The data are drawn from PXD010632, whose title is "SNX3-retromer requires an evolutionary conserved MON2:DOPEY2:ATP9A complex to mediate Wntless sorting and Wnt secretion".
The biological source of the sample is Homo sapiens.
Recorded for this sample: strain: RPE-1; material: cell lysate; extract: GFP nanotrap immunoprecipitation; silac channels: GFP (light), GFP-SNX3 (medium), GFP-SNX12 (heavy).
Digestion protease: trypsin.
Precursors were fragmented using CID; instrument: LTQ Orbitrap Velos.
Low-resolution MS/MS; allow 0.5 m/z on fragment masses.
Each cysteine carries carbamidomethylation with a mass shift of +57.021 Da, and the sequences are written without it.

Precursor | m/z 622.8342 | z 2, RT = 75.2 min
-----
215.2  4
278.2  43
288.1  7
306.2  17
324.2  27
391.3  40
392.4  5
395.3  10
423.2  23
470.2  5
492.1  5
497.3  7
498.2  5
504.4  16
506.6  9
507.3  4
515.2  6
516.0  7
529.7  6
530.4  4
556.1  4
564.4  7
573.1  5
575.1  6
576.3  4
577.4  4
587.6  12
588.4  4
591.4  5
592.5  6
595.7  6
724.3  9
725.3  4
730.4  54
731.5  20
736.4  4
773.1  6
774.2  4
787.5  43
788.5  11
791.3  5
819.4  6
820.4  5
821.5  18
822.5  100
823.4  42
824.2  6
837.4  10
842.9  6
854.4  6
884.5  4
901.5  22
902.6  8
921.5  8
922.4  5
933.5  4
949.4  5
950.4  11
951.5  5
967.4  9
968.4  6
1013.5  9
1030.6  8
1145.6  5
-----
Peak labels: 278.2 [y2] | 391.3 [y3] | 504.4 [y4] | 730.4 [y6] | 787.5 [y7] | 901.5 [y8] | 1030.6 [y9] | 1145.6 [y10] | 215.2 [b2] | 515.2 [b5] | 854.4 [b8] | 967.4 [b9] | 884.5 [y8-NH3] | 1013.5 [y9-NH3] | 497.3 [b5-H2O] | 724.3 [b7-NH3] | 837.4 [b8-NH3] | 949.4 [b9-H2O] | 950.4 [b9-NH3] | 392.4 [y3 13C] | 725.3 [b7-NH3 13C] | 731.5 [y6 13C] | 788.5 [y7 13C] | 902.6 [y8 13C] | 951.5 [b9-NH3 13C] | 968.4 [b9 13C]
Possible identities:
* VDENGPELLPR(+6) [firm, 99%]
Modifications: a heavy SILAC label on R11; Calculated mass: 1243.6504 Da; Error: +2.8 ppm; Intensity explained: 48%; Bonds covered: 8 of 10; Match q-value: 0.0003; Taxon: Homo sapiens; Neutral mass: 1243.654 Da